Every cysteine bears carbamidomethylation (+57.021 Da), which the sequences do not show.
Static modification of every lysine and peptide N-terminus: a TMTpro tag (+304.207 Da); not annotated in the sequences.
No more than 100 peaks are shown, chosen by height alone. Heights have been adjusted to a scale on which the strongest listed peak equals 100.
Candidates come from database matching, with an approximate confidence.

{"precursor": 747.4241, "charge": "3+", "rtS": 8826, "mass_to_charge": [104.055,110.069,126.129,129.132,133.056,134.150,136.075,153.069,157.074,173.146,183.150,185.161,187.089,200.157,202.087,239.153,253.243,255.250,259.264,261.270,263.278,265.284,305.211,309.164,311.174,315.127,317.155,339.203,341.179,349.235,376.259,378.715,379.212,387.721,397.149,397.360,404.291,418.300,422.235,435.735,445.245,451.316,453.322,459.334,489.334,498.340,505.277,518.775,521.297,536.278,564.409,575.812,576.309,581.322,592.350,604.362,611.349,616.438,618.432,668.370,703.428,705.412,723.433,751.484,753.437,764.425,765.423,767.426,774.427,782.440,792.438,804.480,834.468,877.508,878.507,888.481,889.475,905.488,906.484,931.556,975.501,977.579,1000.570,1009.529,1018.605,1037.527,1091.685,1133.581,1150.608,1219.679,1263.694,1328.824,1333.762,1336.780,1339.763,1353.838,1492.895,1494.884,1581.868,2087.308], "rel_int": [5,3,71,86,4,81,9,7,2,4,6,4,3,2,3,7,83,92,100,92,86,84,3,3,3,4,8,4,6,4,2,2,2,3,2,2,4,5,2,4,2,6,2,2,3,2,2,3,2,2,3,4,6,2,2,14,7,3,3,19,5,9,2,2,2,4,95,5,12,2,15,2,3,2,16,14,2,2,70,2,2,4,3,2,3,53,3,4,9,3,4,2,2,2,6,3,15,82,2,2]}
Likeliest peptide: IADTSNMLLVIPGCK - firm
Modifications: only the fixed ones
Molecular formula: C86[13C]14H172N20[15N]4O28S2
Theoretical neutral mass: 2239.2565 Da
Matched intensity: 42%
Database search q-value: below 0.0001
Taxon: Cricetulus griseus
Order taken from the database: none
Marked peaks:
* 104.055 = M immonium
* 126.129 = tag reporter
* 129.132 = tag reporter
* 134.150 = tag reporter
* 418.300 = b1
* 451.316 = y1
* 489.334 = b2
* 604.362 = b3
* 611.349 = y2
* 668.370 = y3
* 705.412 = b4
* 765.423 = y4
* 774.427 = b5-H2O
* 792.438 = b5
* 878.507 = y5
* 888.481 = b6-H2O
* 906.484 = b6
* 977.579 = y6
* 1009.529 = a7
* 1037.527 = b7
* 1133.581 = b8-NH3
* 1150.608 = b8
* 1263.694 = b9

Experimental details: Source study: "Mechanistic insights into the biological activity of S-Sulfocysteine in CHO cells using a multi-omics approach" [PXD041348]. The biological source of the sample is Cricetulus griseus. Digest: trypsin. The instrument was timsTOF Pro.